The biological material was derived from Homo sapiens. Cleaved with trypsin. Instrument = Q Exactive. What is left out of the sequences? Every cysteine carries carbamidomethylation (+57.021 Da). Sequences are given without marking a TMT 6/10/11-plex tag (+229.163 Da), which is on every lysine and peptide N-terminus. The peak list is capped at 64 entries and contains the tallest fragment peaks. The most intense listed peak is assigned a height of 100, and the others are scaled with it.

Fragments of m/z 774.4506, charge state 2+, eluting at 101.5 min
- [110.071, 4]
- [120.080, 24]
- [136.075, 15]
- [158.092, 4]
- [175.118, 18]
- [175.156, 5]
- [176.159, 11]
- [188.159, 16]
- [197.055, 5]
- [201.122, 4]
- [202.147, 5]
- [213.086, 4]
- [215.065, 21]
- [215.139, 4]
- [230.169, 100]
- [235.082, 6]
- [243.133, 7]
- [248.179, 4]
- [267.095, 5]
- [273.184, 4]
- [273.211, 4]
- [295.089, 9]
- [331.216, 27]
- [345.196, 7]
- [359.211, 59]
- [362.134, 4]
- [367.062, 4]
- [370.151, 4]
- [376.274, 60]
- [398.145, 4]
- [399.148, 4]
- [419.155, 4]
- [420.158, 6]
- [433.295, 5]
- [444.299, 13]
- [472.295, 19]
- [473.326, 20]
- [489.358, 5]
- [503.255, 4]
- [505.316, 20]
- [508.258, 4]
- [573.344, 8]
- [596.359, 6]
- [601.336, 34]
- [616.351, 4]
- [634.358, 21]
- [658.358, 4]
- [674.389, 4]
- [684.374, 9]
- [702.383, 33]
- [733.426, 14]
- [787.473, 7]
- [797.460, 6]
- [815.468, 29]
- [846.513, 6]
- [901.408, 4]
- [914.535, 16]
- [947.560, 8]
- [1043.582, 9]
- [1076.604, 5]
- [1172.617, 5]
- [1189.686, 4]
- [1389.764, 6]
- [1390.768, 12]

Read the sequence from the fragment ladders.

At charge 2+, a precursor m/z of 774.4506 gives a neutral mass of 1546.887 Da.

y ions: C-terminus first, starting mass water plus a proton (19.018):
y1 376.274: +357.256 = K(+229.16)
y2 505.316: +129.042 = E
y3 634.358: +129.042 = E
y4 733.426: +99.068 = V
y5 846.513: +113.087 = L/I
y6 947.560: +101.047 = T
y7 1076.604: +129.044 = E
y8 1189.686: +113.082 = L/I
Mass difference, last y ion to MH+: 358.21 = E with the terminal +229.16

b fragments, read from the N-terminus, starting with one proton (1.007):
b1 359.211: +358.204 = E with the terminal +229.16
b2 472.295: +113.084 = L/I
b3 601.336: +129.041 = E
b4 702.383: +101.047 = T
b5 815.468: +113.085 = L/I
b6 914.535: +99.067 = V
b7 1043.582: +129.047 = E
b8 1172.617: +129.035 = E
MH+ less water exceeds the last b ion by 357.27, corresponding to K(+229.16)

The peptide comes out as EIETLVEEK, calculated mass 1546.886 Da. The steps do not tell L from I, so the letters chosen there are not shown by the ladders.

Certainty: very high
Assignments: y1 +K at 376.274, y2 +E at 505.316, y3 +E at 634.358, y4 +V at 733.426, y5 +L at 846.513, y6 +T at 947.560, y7 +E at 1076.604, y8 +I at 1189.686, b1 +E at 359.211, b2 +I at 472.295, b3 +E at 601.336, b4 +T at 702.383, b5 +L at 815.468, b6 +V at 914.535, b7 +E at 1043.582, b8 +E at 1172.617, y3-H2O at 616.351, b4-H2O at 684.374, b5-H2O at 797.460, a1 at 331.216, a2 at 444.299, a3 at 573.344, a4 at 674.389, a5 at 787.473, int TL at 215.139, int IE at 243.133, intact tag at 230.169